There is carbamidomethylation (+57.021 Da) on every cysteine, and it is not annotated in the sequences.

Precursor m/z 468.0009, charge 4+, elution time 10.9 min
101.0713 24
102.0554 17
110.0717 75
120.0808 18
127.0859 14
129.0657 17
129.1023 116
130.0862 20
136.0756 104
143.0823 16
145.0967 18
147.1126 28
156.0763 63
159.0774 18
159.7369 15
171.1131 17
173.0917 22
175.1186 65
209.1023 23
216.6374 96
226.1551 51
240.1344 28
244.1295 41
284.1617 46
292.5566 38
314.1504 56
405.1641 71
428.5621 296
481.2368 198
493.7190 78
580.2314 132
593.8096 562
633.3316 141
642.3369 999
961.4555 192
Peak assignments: a2+ (101.0713) | immonium E (102.0554) | b2+ (129.0657) | internal AA (143.0823) | internal AT-CO (145.0967) | internal AT (173.0917) | y1+ (175.1186) | y3++ (216.6374) | internal PK (226.1551) | internal TAA (244.1295) | y11+++ (428.5621) | y8++ (481.2368) | y10++ (593.8096) | y11-H2O++ (633.3316) | y11++ (642.3369)
Match: GATTAALPPKPTSEDTRR (probable, 90%)
Modifications: none | Chemical formula: C78H133N25O28 | Explained intensity: 69% | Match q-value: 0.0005 | Residues the ladder does not order: G1-A2, T3-L7, P9-K10, P11-D15, T16-R17

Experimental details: Derived from Polytomella sp. SAG 198.80. The sample: strain: SAG 198.80; material: cells; medium: HBP medium with butyrate (1 gC/L); time: exponential growth phase. Peptides were generated by digestion with trypsin. Mass spectrometer used: Q Exactive HF.